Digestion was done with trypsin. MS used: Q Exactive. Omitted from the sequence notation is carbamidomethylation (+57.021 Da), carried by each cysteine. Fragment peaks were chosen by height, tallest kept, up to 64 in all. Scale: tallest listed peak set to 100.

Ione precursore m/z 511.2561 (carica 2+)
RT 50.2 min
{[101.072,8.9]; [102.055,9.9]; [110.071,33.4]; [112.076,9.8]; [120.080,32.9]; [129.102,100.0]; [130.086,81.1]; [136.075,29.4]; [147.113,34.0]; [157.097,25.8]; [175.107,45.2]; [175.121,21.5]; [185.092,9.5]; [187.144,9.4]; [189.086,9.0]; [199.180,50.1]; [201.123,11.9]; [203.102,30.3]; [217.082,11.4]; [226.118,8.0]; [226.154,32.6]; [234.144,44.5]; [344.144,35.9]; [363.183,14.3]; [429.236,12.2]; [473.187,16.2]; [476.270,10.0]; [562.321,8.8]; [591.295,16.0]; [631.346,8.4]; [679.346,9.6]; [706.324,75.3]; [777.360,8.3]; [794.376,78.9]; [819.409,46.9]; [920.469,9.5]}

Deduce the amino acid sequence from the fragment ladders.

With a charge of 2+, the precursor at m/z 511.2561 amounts to 1020.498 Da as a neutral molecule.

The y series goes from the C-terminus, and its starting value is water plus a proton (19.018):
y1 147.113: +128.095 = K
y2 234.144: +87.031 = S
y3 363.183: +129.039 = E
y4 476.270: +113.087 = L/I
y5 591.295: +115.025 = D
y6 706.324: +115.029 = D
y7 819.409: +113.085 = L/I
Whole peptide (MH+) minus the last y ion: 202.10 = a gap, perhaps A + M, or T + T

What the steps support is {202.10}LDDLESK; they leave the rest open. L = Leu or Ile.

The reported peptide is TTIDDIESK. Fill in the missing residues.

202.10 = TT (calculated 202.095)
The peptide's calculated mass is 1020.498 Da.

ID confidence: 0.99
Assignments: y(1) at 147.113, y(2) at 234.144, y(3) at 363.183, y(4) at 476.270, y(5) at 591.295, y(6) at 706.324, y(7) at 819.409, b(2) at 203.102, y(1)-18 at 129.102, y(1)-17 at 130.086, b(2)-18 at 185.092, a(2) at 175.107, internal-ES-28 at 189.086, internal-ES at 217.082, internal-IDD at 344.144, internal-DDIE at 473.187, E immonium at 102.055